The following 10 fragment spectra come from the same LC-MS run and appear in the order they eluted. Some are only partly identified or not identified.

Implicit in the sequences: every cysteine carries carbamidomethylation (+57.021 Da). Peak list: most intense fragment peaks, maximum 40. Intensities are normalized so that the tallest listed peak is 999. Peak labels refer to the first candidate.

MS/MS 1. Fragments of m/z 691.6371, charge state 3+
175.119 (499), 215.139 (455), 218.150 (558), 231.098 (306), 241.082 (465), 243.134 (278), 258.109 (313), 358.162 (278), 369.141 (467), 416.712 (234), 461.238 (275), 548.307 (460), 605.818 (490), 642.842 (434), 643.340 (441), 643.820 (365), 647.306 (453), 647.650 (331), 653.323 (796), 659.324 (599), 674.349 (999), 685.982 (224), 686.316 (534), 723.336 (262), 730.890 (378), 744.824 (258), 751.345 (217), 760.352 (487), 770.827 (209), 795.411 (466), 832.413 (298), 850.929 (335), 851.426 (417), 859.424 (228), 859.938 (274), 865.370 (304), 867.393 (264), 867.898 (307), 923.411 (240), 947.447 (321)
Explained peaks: no ion series assigned
Potential peptides: unidentified

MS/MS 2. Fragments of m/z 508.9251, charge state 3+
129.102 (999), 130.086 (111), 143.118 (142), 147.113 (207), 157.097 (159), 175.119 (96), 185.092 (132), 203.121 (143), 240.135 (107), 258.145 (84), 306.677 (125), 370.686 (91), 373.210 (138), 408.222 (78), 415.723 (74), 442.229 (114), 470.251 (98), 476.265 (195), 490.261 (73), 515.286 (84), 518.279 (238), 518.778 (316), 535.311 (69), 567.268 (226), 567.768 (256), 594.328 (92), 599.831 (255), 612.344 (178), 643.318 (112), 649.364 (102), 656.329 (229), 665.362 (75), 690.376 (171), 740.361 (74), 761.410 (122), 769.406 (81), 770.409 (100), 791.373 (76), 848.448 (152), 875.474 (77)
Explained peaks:
129.102	y1-H2O
130.086	y1-NH3
147.113	y1
258.145	b5^2+
306.677	b6^2+
408.222	y7-H3PO4^2+
476.265	precursor-H3PO4^3+
515.286	b5
594.328	b6-H2O
612.344	b6
649.364	y5
Potential peptides:
* KSGNKPPS(ph)KTCLK, possible, 40%
* something unlisted, possible, 60%

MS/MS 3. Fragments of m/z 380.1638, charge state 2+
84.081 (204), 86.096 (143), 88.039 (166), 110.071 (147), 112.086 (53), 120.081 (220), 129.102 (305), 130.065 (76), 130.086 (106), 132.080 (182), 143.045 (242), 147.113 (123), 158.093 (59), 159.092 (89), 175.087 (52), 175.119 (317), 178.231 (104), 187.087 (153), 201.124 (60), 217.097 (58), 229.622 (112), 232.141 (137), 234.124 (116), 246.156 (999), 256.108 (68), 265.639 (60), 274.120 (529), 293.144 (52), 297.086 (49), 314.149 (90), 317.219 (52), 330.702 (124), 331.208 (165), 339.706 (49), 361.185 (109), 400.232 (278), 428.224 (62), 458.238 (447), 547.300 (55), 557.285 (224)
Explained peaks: no ion series assigned
Potential peptides: unknown

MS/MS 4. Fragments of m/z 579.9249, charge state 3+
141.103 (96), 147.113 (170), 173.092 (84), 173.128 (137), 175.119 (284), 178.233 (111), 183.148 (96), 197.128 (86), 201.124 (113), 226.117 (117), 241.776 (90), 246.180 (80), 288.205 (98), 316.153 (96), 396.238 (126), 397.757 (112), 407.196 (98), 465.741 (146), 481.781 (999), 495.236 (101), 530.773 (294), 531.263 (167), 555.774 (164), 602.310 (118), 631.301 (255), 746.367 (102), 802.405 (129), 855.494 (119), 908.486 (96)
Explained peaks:
173.092	b3^2+
175.119	y1
316.153	b6^2+
631.301	b6
Potential peptides:
* MRGSQAGGGMS(ph)SFKTR, unlikely, 20%
* MRGSQAGGGMSS(ph)FKTR, unlikely, 20%
* something unlisted, possible, 60%

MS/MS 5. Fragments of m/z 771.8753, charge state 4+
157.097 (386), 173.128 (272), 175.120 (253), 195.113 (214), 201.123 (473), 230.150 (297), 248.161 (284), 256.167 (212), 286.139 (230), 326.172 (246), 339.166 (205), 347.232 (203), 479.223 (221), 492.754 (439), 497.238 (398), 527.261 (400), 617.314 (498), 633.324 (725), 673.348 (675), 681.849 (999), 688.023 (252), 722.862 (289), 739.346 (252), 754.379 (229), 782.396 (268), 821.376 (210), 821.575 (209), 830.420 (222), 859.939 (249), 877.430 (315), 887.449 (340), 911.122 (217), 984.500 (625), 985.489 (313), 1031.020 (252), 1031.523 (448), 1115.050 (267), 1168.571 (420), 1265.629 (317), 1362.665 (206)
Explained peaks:
175.120	y1
673.348	b6
681.849	y12^2+
1265.629	y11
1362.665	y12
Potential peptides:
* MGVRTQEEAPSDLNPPPAEPEEHLGDLR, possible, 40%
* something unlisted, possible, 60%

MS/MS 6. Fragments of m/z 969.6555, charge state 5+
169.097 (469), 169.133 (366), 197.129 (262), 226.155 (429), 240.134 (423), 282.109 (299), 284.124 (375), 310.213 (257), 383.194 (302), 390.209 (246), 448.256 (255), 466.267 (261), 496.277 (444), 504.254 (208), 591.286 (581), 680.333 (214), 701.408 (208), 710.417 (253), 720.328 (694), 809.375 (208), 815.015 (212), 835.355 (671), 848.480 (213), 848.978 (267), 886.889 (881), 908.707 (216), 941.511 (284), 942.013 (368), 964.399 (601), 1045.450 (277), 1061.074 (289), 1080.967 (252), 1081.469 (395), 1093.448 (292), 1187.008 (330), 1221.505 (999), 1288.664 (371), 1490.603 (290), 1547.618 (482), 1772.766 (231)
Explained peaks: no ion series assigned
Potential peptides: not identified

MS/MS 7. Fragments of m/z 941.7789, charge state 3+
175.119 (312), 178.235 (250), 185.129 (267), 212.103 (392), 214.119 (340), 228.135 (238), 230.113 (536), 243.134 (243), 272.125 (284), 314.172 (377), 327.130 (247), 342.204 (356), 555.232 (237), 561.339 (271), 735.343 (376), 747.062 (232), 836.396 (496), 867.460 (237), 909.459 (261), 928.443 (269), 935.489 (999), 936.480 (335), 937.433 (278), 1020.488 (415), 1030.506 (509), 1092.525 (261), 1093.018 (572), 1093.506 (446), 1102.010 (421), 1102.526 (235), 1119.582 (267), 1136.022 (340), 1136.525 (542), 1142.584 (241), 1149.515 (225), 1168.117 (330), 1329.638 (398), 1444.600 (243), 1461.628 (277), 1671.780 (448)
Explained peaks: no ion series assigned
Potential peptides: no reliable match

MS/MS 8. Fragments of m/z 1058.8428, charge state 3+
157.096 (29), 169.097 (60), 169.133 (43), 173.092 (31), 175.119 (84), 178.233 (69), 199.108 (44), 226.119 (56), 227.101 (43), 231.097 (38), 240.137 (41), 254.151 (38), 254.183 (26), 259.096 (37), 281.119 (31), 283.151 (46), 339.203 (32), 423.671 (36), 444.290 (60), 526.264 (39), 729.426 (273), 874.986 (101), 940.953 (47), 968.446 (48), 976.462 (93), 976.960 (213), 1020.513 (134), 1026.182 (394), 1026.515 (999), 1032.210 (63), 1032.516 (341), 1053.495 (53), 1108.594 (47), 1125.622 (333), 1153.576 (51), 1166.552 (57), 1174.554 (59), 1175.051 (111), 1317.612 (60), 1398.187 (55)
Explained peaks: no ion series assigned
Potential peptides: unidentified

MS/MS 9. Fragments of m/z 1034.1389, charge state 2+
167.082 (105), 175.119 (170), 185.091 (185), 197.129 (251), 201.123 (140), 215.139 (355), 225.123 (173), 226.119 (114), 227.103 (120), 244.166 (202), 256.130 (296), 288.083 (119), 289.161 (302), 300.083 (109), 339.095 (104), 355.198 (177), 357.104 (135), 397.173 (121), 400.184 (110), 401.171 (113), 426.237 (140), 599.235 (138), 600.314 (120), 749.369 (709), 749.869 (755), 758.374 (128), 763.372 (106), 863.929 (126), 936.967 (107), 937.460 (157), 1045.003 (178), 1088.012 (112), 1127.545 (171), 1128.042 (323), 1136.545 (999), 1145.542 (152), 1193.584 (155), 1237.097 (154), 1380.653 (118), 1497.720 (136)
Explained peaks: no ion series assigned
Potential peptides: none found

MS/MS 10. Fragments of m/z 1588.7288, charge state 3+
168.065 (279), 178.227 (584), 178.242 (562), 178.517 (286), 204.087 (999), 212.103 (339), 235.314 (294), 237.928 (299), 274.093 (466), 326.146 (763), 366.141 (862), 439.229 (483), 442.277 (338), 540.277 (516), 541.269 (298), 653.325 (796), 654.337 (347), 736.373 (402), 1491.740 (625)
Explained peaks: no ion series assigned
Potential peptides: unassigned

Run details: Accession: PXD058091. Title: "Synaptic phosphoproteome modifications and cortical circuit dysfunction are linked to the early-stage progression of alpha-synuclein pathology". Taxon: Mus musculus. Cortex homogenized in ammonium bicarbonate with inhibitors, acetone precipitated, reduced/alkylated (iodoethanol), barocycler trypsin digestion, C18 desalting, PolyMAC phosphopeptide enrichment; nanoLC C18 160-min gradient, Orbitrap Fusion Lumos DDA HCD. Sample details: strain: C57; material: sensorimotor cortex homogenate; treatment: monomeric alpha-synuclein (control); time: 3 months post-injection; extract: phosphopeptide enrichment (PolyMAC). Digestion was done with trypsin. Fragmentation: HCD; instrument: Orbitrap Fusion Lumos.